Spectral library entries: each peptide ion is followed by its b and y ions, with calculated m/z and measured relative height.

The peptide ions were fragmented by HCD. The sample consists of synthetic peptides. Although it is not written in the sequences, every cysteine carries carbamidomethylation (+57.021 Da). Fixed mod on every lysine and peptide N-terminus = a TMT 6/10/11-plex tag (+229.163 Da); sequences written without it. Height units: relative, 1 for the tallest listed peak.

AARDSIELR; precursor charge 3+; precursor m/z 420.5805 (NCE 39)
'175.119': 1.00 [y1]
'264.676': 0.17 [b3++]
'288.203': 0.65 [y2]
'301.207': 0.20 [b1]
'322.190': 0.33 [b4++]
'365.706': 0.30 [b5++]
'372.244': 0.25 [b2]
'417.246': 0.66 [y3]
'422.248': 0.24 [b6++]
'444.749': 0.03 [y7++]
'480.267': 0.11 [y8++]
'486.769': 0.85 [b7++]
'530.330': 0.20 [y4]
'543.311': 0.16 [b8++]
'617.362': 0.33 [y5]
'732.389': 0.17 [y6]
'972.531': 0.02 [b7]

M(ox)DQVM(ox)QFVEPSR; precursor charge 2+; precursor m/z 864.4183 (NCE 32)
'175.119': 0.23 [y1]
'262.151': 0.02 [y2]
'359.204': 1.00 [y3]
'377.206': 0.11 [b1]
'488.246': 0.17 [y4]
'492.233': 0.25 [b2]
'587.315': 0.08 [y5]
'620.291': 0.09 [b3]
'719.360': 0.13 [b4]
'734.383': 0.12 [y6]
'862.442': 0.12 [y7]
'994.453': 0.05 [b6]
'1009.477': 0.06 [y8]
'1108.546': 0.04 [y9]
'1141.522': 0.05 [b7]
'1236.604': 0.15 [y10]
'1240.590': 0.05 [b8]
'1351.631': 0.11 [y11]
'1369.633': 0.08 [b9]

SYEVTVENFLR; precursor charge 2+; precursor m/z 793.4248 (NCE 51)
'175.119': 0.61 [y1]
'288.203': 0.09 [y2]
'317.202': 0.44 [b1]
'435.271': 0.05 [y3]
'480.266': 0.30 [b2]
'549.314': 0.09 [y4]
'609.308': 1.00 [b3]
'678.357': 0.02 [y5]
'708.377': 0.35 [b4]
'777.425': 0.01 [y6]
'809.424': 0.24 [b5]
'878.473': 0.01 [y7]
'908.493': 0.03 [b6]
'977.541': 0.01 [y8]
'1037.535': 0.02 [b7]

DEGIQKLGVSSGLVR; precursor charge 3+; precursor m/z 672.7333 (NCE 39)
'175.119': 1.00 [y1]
'274.187': 0.05 [y2]
'345.197': 0.43 [b1]
'387.271': 0.03 [y3]
'444.293': 0.06 [y4]
'474.240': 0.24 [b2]
'531.261': 0.28 [b3]
'531.325': 0.05 [y5]
'565.335': 0.49 [b6++]
'618.357': 0.17 [y6]
'621.877': 0.24 [b7++]
'622.898': 0.13 [y10++]
'644.345': 0.24 [b4]
'650.387': 0.41 [b8++]
'686.927': 0.16 [y11++]
'699.922': 0.23 [b9++]
'717.425': 0.06 [y7]
'743.438': 0.15 [b10++]
'771.980': 0.21 [y13++]
'772.404': 0.14 [b5]
'774.447': 0.42 [y8]
'786.953': 0.14 [b11++]
'815.464': 0.53 [b12++]
'836.501': 0.20 [y14++]
'872.006': 0.18 [b13++]
'887.531': 0.24 [y9]
'921.540': 0.20 [b14++]
'1244.789': 0.02 [y10]

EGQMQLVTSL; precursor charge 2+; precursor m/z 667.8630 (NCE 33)
'132.102': 0.06 [y1]
'219.134': 0.28 [y2]
'320.182': 0.14 [y3]
'359.213': 0.03 [b1]
'416.234': 0.01 [b2]
'544.293': 0.49 [b3]
'675.333': 0.25 [b4]
'803.392': 1.00 [b5]
'916.476': 0.77 [b6]
'1015.544': 0.35 [b7]
'1116.592': 0.07 [b8]

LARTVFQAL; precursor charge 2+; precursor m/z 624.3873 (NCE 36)
'132.102': 0.16 [y1]
'203.139': 0.18 [y2]
'331.198': 0.04 [y3]
'336.224': 0.07 [b4++]
'343.254': 0.13 [b1]
'385.758': 0.08 [b5++]
'414.291': 0.04 [b2]
'459.292': 0.17 [b6++]
'478.266': 0.01 [y4]
'523.321': 1.00 [b7++]
'558.840': 0.48 [b8++]
'570.393': 0.02 [b3]
'671.440': 0.01 [b4]
'770.509': 0.05 [b5]
'834.483': 0.02 [y7]
'905.520': 0.09 [y8]
'917.577': 0.08 [b6]
'1045.636': 0.06 [b7]
'1116.673': 0.01 [b8]

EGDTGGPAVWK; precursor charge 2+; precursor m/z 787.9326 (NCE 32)
'359.213': 0.26 [b1]
'376.276': 0.55 [y1]
'416.234': 0.08 [b2]
'531.261': 1.00 [b3]
'562.355': 0.73 [y2]
'632.309': 0.15 [b4]
'661.423': 0.18 [y3]
'689.330': 0.14 [b5]
'732.461': 0.03 [y4]
'746.352': 0.28 [b6]
'829.513': 0.21 [y5]
'843.405': 0.04 [b7]
'914.442': 0.36 [b8]
'943.556': 0.17 [y7]
'1013.510': 0.46 [b9]
'1044.604': 0.44 [y8]
'1159.631': 0.03 [y9]
'1199.589': 0.13 [b10]
'1216.652': 0.15 [y10]

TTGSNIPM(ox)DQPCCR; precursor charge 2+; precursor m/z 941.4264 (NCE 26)
'175.119': 0.04 [y1]
'331.218': 0.08 [b1]
'335.150': 0.02 [y2]
'432.266': 0.05 [b2]
'489.287': 0.03 [b3]
'576.319': 0.04 [b4]
'592.233': 0.15 [y4]
'690.362': 0.11 [b5]
'720.292': 1.00 [y5]
'803.446': 0.54 [b6]
'835.319': 0.02 [y6]
'1079.407': 0.30 [y8]
'1162.561': 0.60 [b9]
'1192.491': 0.03 [y9]
'1290.620': 0.10 [b10]
'1306.534': 0.02 [y10]
'1393.566': 0.02 [y11]
'1450.587': 0.02 [y12]
'1551.635': 0.03 [y13]

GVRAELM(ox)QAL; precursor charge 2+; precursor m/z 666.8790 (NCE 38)
'132.102': 0.53 [y1]
'203.139': 0.38 [y2]
'287.192': 0.09 [b1]
'331.198': 0.12 [y3]
'371.724': 1.00 [b5++]
'386.260': 0.15 [b2]
'428.266': 0.44 [b6++]
'501.784': 0.50 [b7++]
'542.361': 0.12 [b3]
'565.813': 0.94 [b8++]
'601.332': 0.65 [b9++]
'742.441': 0.29 [b5]
'855.525': 0.21 [b6]
'1002.560': 0.18 [b7]

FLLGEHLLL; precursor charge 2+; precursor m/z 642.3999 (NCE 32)
'245.186': 0.01 [y2]
'463.768': 1.00 [b6++]
'490.323': 0.01 [b2]
'495.329': 0.01 [y4]
'520.311': 0.37 [b7++]
'576.853': 0.11 [b8++]
'603.407': 0.02 [b3]
'660.428': 0.02 [b4]
'789.471': 0.20 [b5]
'926.530': 0.04 [b6]

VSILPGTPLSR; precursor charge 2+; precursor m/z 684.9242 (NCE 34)
'175.119': 0.30 [y1]
'262.151': 0.04 [y2]
'329.239': 0.60 [b1]
'416.271': 0.41 [b2]
'472.288': 0.10 [y4]
'529.355': 0.55 [b3]
'630.357': 0.06 [y6]
'642.439': 1.00 [b4]
'727.410': 1.00 [y7]
'796.513': 0.08 [b6]
'840.494': 0.33 [y8]
'897.561': 0.35 [b7]
'953.578': 0.17 [y9]
'1040.610': 0.67 [y10]
'1107.698': 0.04 [b9]
'1194.729': 0.08 [b10]

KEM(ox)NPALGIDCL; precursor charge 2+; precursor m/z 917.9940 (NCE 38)
'132.102': 0.01 [y1]
'292.133': 0.38 [y2]
'407.159': 0.14 [y3]
'520.244': 0.02 [y4]
'573.323': 1.00 [b6++]
'577.265': 0.04 [y5]
'587.428': 0.16 [b1]
'629.865': 0.40 [b7++]
'658.376': 0.63 [b8++]
'690.349': 0.06 [y6]
'714.918': 0.06 [b9++]
'716.471': 0.16 [b2]
'772.431': 0.16 [b10++]
'852.447': 0.02 [b11++]
'858.439': 0.07 [y8]
'863.506': 0.05 [b3]
'977.549': 0.14 [b4]
'1074.602': 0.01 [b5]
'1145.639': 0.07 [b6]
'1315.744': 0.04 [b8]

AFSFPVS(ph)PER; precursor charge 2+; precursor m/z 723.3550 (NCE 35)
'175.119': 0.96 [y1]
'301.207': 0.59 [b1]
'304.162': 0.04 [y2]
'401.214': 0.84 [y3]
'448.276': 0.33 [b2]
'535.308': 0.59 [b3]
'682.376': 1.00 [b4]
'779.429': 0.07 [b5]
'878.497': 0.13 [b6]

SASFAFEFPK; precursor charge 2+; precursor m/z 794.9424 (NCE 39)
'317.202': 0.26 [b1]
'376.276': 0.22 [y1]
'388.239': 0.20 [b2]
'473.328': 1.00 [y2]
'475.271': 0.27 [b3]
'620.397': 0.23 [y3]
'622.340': 0.23 [b4]
'693.377': 0.32 [b5]
'749.440': 0.09 [y4]
'840.445': 0.16 [b6]
'896.508': 0.07 [y5]
'967.545': 0.06 [y6]
'969.488': 0.29 [b7]
'1114.613': 0.02 [y7]
'1116.556': 0.12 [b8]
'1201.646': 0.03 [y8]
'1272.683': 0.01 [y9]